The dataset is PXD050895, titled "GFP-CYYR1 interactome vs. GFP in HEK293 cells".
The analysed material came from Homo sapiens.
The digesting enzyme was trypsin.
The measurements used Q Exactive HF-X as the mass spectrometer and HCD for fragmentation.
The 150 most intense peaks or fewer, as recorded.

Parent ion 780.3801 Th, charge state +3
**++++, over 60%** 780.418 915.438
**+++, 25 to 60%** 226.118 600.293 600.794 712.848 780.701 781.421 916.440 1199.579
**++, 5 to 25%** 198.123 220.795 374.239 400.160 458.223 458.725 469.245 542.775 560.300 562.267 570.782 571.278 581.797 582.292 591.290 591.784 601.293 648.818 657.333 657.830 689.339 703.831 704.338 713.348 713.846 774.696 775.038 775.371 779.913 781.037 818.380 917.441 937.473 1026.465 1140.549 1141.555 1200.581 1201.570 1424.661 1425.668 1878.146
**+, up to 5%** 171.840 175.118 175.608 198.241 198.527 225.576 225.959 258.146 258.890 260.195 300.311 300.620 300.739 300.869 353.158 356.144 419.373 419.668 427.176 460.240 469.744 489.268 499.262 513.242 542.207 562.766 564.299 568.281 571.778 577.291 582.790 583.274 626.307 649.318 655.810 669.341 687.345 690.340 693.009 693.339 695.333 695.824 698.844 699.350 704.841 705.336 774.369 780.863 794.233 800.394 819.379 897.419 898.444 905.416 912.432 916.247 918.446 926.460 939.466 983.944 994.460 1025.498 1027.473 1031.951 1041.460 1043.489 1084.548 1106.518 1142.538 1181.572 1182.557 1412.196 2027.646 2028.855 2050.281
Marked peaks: 198.123 [int. PQ-CO], 226.118 [int. PQ], 258.146 [int. KE], 260.195 [y2], 356.144 [int. PEE], 374.239 [y4], 400.160 [b3], 458.223 [y9^2+], 458.725 [y9^2+ isotope], 489.268 [y5], 499.262 [b8^2+], 513.242 [b4], 542.207 [int. PEEAD], 542.775 [b9^2+], 560.300 [y6], 562.267 [y11-NH3^2+], 562.766 [y11-NH3^2+ isotope], 570.782 [y11^2+], 571.278 [y11^2+ isotope], 571.778 [y11^2+ 2nd isotope], 591.290 [b10-H2O^2+], 591.784 [b10-NH3^2+], 600.293 [b10^2+], 600.794 [b10^2+ isotope], 601.293 [b10^2+ 2nd isotope], 648.818 [b11^2+], 649.318 [b11^2+ isotope], 669.341 [b5], 689.339 [y7], 690.340 [y7 isotope], 693.009 [y19^3+], 693.339 [y19^3+ isotope], 703.831 [b12-H2O^2+], 704.338 [b12-NH3^2+], 704.841 [b12-NH3^2+ isotope], 712.848 [b12^2+], 713.348 [b12^2+ isotope], 713.846 [b12^2+ 2nd isotope], 774.369 [parent-H2O^3+], 774.696 [parent-NH3^3+], 818.380 [y8], 819.379 [y8 isotope], 897.419 [y9-H2O], 905.416 [y17-NH3^2+], 915.438 [y9], 916.440 [y9 isotope], 917.441 [y9 2nd isotope], 918.446 [y9 3rd isotope], 1025.498 [y10-H2O], 1026.465 [y10-NH3], 1027.473 [y10-NH3 isotope], 1031.951 [b19-NH3^2+], 1043.489 [y10], 1084.548 [b9], 1140.549 [y11], 1141.555 [y11 isotope], 1181.572 [b10-H2O], 1182.557 [b10-NH3], 1199.579 [b10], 1200.581 [b10 isotope], 1424.661 [b12], 1425.668 [b12 isotope]
Call: FDHLRKEASDPQPEEADGGLK
P(correct): 0.99
Mods: none
Molecular formula: C100H155N29O36
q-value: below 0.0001
Measured neutral mass: 2338.118 Da